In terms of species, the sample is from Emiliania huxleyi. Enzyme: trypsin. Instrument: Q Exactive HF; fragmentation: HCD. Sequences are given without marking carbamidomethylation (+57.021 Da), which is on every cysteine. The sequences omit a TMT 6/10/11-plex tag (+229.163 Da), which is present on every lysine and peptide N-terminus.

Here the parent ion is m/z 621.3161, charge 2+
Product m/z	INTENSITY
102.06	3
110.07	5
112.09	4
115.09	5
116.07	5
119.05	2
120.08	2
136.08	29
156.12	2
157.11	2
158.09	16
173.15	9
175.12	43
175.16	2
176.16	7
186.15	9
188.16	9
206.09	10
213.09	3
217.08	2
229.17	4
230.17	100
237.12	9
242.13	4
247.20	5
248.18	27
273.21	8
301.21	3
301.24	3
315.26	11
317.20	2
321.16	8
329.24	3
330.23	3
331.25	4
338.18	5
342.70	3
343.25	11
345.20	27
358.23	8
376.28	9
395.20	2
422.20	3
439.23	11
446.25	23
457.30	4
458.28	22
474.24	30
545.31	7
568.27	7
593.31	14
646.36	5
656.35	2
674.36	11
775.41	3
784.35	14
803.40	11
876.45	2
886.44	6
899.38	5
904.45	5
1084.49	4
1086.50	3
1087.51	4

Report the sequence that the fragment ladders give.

Neutral mass 1240.618 Da (precursor m/z 621.3161, 2+).

Stepping through the y ions from the C-terminus, beginning from water plus a proton (19.018):
y1 175.12: +156.10 = R
y2 338.18: +163.06 = Y
y3 439.23: +101.05 = T
y4 568.27: +129.04 = E
y6 784.35: +216.08 = possibly D + T, or E + S
y7 899.38: +115.03 = D
MH+ exceeds the last y ion by 342.24, corresponding to L/I with the terminal +229.16

From the N-terminus, the b series, with one proton (1.007) as its origin:
b1 343.25: +342.24 = L/I with the terminal +229.16
b2 458.28: +115.03 = D
b3 545.31: +87.03 = S
b4 674.36: +129.05 = E
b5 803.40: +129.04 = E
b6 904.45: +101.05 = T
From the last b ion up to MH+ less water: 319.16 = possibly R + Y

The matched peptide reads IDSEETYR and has a calculated mass of 1240.614 Da. The masses do not tell L from I, so that choice is not read from the ladders.

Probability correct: 99%
Assignments: y1 +R = 175.12, y2 +Y = 338.18, y3 +T = 439.23, y4 +E = 568.27, y6 +SE = 784.35, y7 +D = 899.38, b1 +I = 343.25, b2 +D = 458.28, b3 +S = 545.31, b4 +E = 674.36, b5 +E = 803.40, b6 +T = 904.45, y1-H2O = 157.11, y1-NH3 = 158.09, y2-NH3 = 321.16, y3-NH3 = 422.20, b4-H2O = 656.35, b6-H2O = 886.44, a1 = 315.26, a4 = 646.36, a5 = 775.41, a6 = 876.45, Imm-E = 102.06, Imm-R-NH3 = 112.09, Imm-Y = 136.08, whole tag = 230.17